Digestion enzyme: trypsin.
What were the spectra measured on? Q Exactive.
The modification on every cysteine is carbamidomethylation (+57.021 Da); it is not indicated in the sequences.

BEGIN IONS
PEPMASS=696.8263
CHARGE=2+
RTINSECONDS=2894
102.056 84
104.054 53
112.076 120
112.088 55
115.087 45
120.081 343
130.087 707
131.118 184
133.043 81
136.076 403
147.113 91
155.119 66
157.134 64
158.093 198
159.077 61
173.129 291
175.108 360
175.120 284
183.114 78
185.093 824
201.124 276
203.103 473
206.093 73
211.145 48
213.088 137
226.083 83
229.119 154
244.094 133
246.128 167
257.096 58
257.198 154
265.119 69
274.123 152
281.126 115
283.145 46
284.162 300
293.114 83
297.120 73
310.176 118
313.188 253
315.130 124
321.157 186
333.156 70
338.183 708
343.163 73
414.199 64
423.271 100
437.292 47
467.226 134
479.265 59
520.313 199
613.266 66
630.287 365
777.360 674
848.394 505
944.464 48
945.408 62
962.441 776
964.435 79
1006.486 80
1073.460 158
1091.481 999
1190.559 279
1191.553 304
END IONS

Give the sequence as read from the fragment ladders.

The precursor at m/z 696.8263, charge 2+, has a neutral mass of 1391.638 Da.

Start at 19.018 (water plus a proton) and follow the y series from the C-terminus:
y1 175.120: +156.102 = R
y2 338.183: +163.063 = Y
y3 467.226: +129.043 = E
y4 630.287: +163.061 = Y
y5 777.360: +147.073 = F
y6 848.394: +71.034 = A
y7 962.441: +114.047 = N
y8 1091.481: +129.040 = E
y9 1190.559: +99.078 = V
Gap from the last y ion to MH+: 202.09 = perhaps A + M, or T + T (order unknown)

Result: <202.09>VENAFYEYR, incomplete where a mass is shown.

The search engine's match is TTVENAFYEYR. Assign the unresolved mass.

202.09 = TT (calculated 202.095)
Peptide mass: 1391.636 Da (calculated).

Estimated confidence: high
Assignments:
102.056,imm(E)
112.088,imm(R-NH3)
120.081,imm(F)
136.076,imm(Y)
158.093,y1-NH3
173.129,internal TV-CO
175.108,a2
175.120,y1
183.114,internal TV-H2O
185.093,b2-H2O
201.124,internal TV
203.103,b2
226.083,internal EN-H2O
229.119,internal VE
244.094,internal EN
265.119,internal YE-CO
284.162,b3-H2O
293.114,internal YE
297.120,internal ENA-H2O
315.130,internal ENA
321.157,y2-NH3
333.156,internal NAF
338.183,y2
343.163,internal VEN
414.199,internal VENA
467.226,y3
613.266,y4-NH3
630.287,y4
777.360,y5
848.394,y6
945.408,y7-NH3
962.441,y7
1091.481,y8
1190.559,y9
1191.553,y9 13C